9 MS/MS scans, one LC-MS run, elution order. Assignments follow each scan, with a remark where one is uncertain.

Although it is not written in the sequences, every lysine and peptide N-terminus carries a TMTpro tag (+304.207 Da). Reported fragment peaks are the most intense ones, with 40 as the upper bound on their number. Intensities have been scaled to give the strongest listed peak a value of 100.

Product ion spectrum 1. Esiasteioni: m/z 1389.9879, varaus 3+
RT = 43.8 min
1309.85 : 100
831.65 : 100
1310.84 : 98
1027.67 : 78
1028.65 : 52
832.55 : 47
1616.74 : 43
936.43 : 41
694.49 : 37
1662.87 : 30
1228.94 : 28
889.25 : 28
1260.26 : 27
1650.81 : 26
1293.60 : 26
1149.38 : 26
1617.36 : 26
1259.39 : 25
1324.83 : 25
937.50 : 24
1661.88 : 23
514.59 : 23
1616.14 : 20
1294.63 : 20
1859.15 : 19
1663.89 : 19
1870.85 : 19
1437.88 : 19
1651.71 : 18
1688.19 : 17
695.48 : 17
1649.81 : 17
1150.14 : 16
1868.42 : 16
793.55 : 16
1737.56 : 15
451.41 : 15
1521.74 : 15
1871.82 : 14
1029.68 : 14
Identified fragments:
451.41,y(1) +K
694.49,y(4) +SGV
793.55,y(5) +V
1027.67,y(7) +PH
514.59,y(7)^2
1661.88,y(13)
831.65,y(13)^2
889.25,y(14)^2 +D
1149.38,y(20)^2
1259.39,y(22)^2 +GY
1437.88,y(25)^2 +VQ[Deamidated]E
1616.74,y(28)^2 +PME
936.43,b(7)
1293.60,b(10) +PME
1521.74,b(12) +VQ[Deamidated]
1650.81,b(13) +E
1870.85,b(15) +GY
1688.19,b(30)^2
1737.56,b(31)^2 +V
1859.15,b(34)^2 or y(34)-H2O^2
695.48,y(4) iso1
937.50,b(7) iso1
1028.65,y(7) iso1
1294.63,b(10) iso1
1651.71,b(13) iso1
1871.82,b(15) iso1
Call: QGSGSSQPMEVQ[Deamidated]EGYGFGSGDDPYSSAEPHVSGVK at M+1, 55%; else QGSGSSQPMEVQEGYGFGSGDDPYSSAEPHVSGVK at M+2, 15%; else Q[Deamidated]GSGSSQPMEVQEGYGFGSGDDPYSSAEPHVSGVK at M+1, 10%; else QGSGSSQ[Deamidated]PMEVQEGYGFGSGDDPYSSAEPHVSGVK at M+1, 10%
Either deamidation, or the instrument picked a heavier isotope.
Source protein: Transcription intermediary factor 1-beta (TRIM28, Q13263)
Measured neutral mass: 4166.942 Da (M+1 peak)

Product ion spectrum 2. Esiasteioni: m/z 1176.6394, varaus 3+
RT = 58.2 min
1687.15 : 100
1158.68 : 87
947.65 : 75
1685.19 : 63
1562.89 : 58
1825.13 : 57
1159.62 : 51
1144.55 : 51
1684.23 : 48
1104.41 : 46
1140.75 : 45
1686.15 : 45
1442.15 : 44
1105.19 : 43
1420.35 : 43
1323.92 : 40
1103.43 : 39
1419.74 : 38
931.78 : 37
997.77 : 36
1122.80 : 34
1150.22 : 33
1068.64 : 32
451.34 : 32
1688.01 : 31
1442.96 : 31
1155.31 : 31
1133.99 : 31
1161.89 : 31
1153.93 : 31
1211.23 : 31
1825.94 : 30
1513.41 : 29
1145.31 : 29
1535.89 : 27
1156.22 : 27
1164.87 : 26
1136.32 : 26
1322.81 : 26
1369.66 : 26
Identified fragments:
451.34,y(1) +K
1122.80,y(7)
1322.81,y(9) +TV
1442.15,y(23)^2
1513.41,y(25)^2 +AA
1562.89,y(26)^2 +V
931.78,b(15)^2
997.77,b(16)^2 +M
1103.43,b(18)^2 +PD
1153.93,b(19)^2 +T
1164.87,y(18)-H2O^2 or b(9)-NH3
Call: VVAAPQ[Deamidated]RPGTEPQPEMPDTVLQSETLK, 45%; else VVAAPQRPGTEPQ[Deamidated]PEMPDTVLQSETLK, 25%; else VVAAPQRPGTEPQPEMPDTVLQSETLK at M+1, 10%
Measured neutral mass: 3526.896 Da

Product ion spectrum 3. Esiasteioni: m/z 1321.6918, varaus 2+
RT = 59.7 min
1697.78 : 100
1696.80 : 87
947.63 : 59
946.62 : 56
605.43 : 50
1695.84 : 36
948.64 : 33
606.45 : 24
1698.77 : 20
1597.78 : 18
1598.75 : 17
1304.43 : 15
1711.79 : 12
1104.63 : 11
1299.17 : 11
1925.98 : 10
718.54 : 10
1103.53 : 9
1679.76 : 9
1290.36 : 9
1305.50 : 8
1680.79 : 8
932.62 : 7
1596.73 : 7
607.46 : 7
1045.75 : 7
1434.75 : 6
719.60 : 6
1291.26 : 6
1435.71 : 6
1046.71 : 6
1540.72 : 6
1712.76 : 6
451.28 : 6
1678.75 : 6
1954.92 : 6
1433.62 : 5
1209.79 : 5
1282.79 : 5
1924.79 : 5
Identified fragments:
605.43,y(3) +PGK
718.54,y(4) +L
946.62,y(6) +PM
1045.75,y(7) +V
1103.53,b(8)
1433.62,b(11) +NSE
1596.73,b(12) +Y
1695.84,b(13) +V
1678.75,b(13)-NH3
606.45,y(3) iso1
Call: SSPLGQNDNSEYVPMLPGK at M+1, 25%; else SSPLGQN[Deamidated]DNSEYVPMLPGK, 15%; else SSPLGQ[Deamidated]NDNSEYVPMLPGK, 15%; else SSPLGQNDN[Deamidated]SEYVPMLPGK, 10%
Measured neutral mass: 2641.369 Da (M+1 peak)

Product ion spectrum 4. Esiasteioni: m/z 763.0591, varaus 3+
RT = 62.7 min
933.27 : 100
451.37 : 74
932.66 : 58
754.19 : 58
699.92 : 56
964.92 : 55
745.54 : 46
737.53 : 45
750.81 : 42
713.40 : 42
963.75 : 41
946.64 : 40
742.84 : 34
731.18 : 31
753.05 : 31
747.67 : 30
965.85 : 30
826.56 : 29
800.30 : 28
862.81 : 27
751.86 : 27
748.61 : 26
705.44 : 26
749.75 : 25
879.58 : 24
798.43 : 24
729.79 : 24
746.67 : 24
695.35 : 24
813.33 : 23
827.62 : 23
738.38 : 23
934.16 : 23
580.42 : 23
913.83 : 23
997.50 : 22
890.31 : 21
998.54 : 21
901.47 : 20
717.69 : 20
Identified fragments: none
Call: no confident match
Measured neutral mass: 2286.155 Da

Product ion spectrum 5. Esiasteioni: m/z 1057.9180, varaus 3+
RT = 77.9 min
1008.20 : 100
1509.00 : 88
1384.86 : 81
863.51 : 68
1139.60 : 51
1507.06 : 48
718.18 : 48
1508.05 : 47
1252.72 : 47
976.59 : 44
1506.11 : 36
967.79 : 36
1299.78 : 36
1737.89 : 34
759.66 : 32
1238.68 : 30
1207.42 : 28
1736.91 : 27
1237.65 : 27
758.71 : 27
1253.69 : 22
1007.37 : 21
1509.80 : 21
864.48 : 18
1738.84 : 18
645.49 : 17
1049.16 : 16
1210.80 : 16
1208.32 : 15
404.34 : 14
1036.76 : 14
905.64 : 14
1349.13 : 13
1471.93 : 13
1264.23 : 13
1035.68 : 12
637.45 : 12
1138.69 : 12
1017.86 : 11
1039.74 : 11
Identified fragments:
1036.76,y(9)
1238.68,y(11) +TT
1737.89,y(16)
1264.23,y(23)^2
1299.78,y(24)^2 +A
1349.13,y(25)^2 +V
1384.86,y(26)^2 +A
404.34,b(1) +V
645.49,b(4) +AVA
758.71,b(5) +I
718.18,b(11)^2
1506.11,b(12) +A
967.79,b(16)^2
1738.84,y(16) iso1
Call: VAVAIPNRPPDAVLTDTTSLNQ[Deamidated]AALYR, 30%; else VAVAIPN[Deamidated]RPPDAVLTDTTSLNQAALYR, 25%; else VAVAIPNRPPDAVLTDTTSLN[Deamidated]QAALYR, 15%
Same sequence; the site is what is uncertain.
Measured neutral mass: 3170.732 Da

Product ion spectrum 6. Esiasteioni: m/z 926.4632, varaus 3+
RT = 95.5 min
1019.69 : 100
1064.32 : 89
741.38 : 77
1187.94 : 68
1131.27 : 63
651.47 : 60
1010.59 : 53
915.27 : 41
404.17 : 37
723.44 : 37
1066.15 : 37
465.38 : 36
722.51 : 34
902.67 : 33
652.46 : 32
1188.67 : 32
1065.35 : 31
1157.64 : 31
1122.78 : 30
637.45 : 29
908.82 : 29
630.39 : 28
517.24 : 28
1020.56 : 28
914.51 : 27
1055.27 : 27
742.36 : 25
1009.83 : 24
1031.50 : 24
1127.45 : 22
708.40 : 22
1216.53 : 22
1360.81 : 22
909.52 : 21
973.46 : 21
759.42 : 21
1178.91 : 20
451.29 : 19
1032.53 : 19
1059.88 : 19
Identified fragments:
404.17,y(3) +NDR
517.24,y(4) +I
630.39,y(5) +L
759.42,y(6) +E
1031.50,y(9) +GNT
1360.81,b(9)
902.67,b(13)^2
1009.83,b(15)^2 +NT
1131.27,b(17)^2 +EL
1187.94,b(18)^2 +I
1178.91,b(18)-H2O^2
1032.53,y(9) iso1
Call: IAQ[Deamidated]LEEELEEEQGNTELINDR, 50%; else IAQLEEELEEEQ[Deamidated]GNTELINDR, 20%; else IAQLEEELEEEQGNTELINDR at M+1, 5%
Measured neutral mass: 2776.368 Da

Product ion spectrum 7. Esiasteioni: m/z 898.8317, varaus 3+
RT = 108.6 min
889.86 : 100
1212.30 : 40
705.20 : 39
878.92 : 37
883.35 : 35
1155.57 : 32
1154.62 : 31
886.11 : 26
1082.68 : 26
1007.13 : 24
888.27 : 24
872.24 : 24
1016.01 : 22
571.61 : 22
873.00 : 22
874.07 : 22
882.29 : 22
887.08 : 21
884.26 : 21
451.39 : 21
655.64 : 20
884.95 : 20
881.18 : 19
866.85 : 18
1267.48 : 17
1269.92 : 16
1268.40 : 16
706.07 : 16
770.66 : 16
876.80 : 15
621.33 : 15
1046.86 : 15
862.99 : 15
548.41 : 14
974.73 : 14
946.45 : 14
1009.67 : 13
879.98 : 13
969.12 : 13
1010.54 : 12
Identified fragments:
1154.62,y(10)
1267.48,y(11) +I
883.35,y(16)^2
770.66,b(12)^2
1155.57,b(19)^2
705.20,b(11)-H2O^2
1268.40,y(11) iso1
Call: LIGEPDLVVSVIPNNSNENIPR at M+1, 25%; else LIGEPDLVVSVIPN[Deamidated]NSNENIPR, 5%; else LIGEPDLVVSVIPNNSN[Deamidated]ENIPR, 5%
Measured neutral mass: 2693.473 Da (M+1 peak)

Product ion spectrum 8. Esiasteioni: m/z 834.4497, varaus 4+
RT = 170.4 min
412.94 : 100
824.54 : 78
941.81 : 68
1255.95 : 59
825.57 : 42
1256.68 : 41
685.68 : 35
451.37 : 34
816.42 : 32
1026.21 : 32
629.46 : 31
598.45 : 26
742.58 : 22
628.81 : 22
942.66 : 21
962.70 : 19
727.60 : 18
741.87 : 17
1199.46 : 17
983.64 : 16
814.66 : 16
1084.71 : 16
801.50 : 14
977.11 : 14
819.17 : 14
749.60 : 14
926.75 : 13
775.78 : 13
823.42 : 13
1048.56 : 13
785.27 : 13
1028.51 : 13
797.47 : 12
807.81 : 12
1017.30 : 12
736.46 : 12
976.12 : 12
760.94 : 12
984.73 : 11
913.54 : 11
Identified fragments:
451.37,y(1) +K
598.45,y(2) +F
727.60,y(3) +E
824.54,y(4) +P
412.94,y(4)^2
926.75,y(14)^2
1256.68,b(8)
941.81,b(14)^2
1199.46,b(19)^2
1255.95,b(20)^2 +I
819.17,b(12)-H2O^2
976.12,b(15)-H2O^2
825.57,y(4) iso1
Call: LFYEAAQELLDGNLSVVDDIPEFK at M+1, 75%; else LFYEAAQELLDGN[Deamidated]LSVVDDIPEFK, 15%
Either deamidation, or the instrument picked a heavier isotope.
Source protein: DIS3-like exonuclease 1 (DIS3L, Q8TF46)
Measured neutral mass: 3333.770 Da (M+1 peak)

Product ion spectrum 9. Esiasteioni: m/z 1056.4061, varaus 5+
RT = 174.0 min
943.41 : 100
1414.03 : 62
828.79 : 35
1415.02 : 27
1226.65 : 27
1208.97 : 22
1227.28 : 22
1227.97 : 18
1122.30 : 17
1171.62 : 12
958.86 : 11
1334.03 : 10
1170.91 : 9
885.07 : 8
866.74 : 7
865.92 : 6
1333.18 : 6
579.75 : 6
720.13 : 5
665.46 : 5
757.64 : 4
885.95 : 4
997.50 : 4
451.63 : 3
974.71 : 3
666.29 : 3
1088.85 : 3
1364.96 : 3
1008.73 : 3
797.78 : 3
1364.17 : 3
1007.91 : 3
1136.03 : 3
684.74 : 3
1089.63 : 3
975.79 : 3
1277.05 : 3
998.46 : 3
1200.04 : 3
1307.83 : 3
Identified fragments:
451.63,y(1) +K
579.75,y(2) +Q
974.71,y(5) +YTM
828.79,y(11)^2
885.07,y(12)^2 +L
958.86,y(13)^2 +F
1226.65,y(19)^2
997.50,b(12)^2
1200.04,b(15)^2 +YIE
1364.17,b(18)^2 +TLN
975.79,y(5) iso1
Call: ETPFELIEALLKYIETLNVPGAVLVFLPGWN[Deamidated]LIYTMQK at M+1, 60%; else ETPFELIEALLKYIETLNVPGAVLVFLPGWNLIYTMQ[Deamidated]K at M+1, 5%
Measured neutral mass: 5276.994 Da (M+1 peak)

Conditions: The sample was prepared from Homo sapiens. HEK293T cells were subjected to Torin1 treatment or withdrawal of single amino acids, and newly synthesized proteins were labelled with azidohomoalanine, enriched on streptavidin and quantified by TMTpro 16plex. The sample: strain: HEK293T; material: cultured cells; extract: AHA-labelled newly synthesized proteins, streptavidin enrichment. Enzyme: trypsin. MS2 spectra: CID, acquired on Orbitrap Fusion Lumos. Fragments were measured at unit resolution, so match them within 0.5 m/z.